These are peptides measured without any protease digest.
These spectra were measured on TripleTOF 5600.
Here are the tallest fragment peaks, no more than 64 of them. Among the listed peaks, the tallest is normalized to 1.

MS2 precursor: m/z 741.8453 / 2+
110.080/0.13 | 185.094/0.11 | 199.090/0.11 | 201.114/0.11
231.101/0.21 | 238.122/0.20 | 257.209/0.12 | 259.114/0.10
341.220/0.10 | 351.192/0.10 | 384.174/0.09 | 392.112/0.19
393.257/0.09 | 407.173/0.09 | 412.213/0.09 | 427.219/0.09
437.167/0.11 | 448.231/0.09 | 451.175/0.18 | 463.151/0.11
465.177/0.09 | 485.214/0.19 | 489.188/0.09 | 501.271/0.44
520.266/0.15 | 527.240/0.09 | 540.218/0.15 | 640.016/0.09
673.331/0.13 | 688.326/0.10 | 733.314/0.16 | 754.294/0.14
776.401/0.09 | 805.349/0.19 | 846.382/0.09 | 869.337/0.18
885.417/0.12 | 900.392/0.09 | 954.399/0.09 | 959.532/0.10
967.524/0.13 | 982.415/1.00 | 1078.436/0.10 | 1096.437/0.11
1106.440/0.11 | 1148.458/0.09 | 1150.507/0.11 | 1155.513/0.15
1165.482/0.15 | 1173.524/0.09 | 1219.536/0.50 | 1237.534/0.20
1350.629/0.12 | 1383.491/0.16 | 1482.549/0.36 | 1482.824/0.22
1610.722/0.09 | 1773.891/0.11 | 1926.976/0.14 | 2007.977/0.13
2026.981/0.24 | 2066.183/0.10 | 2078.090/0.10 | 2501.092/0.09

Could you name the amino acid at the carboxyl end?
That is asparagine (N).

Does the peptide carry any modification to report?
Yes, it carries oxidation on M3.

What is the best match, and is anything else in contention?
1. DEM[Oxidation]AKYDLPASIN | high

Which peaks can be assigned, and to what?
392.11  b3
463.15  b4
501.27  y5
754.29  b6
869.34  b7
982.42  b8
1150.51  b10
1219.54  b11-H2O
1237.53  b11
1350.63  b12

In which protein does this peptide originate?
Lysosomal acid lipase/cholesteryl ester hydrolase (LIPA, P38571), residues 145 to 157.

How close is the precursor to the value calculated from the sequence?
A theoretical m/z of 741.8427 puts the error at +3.5 ppm.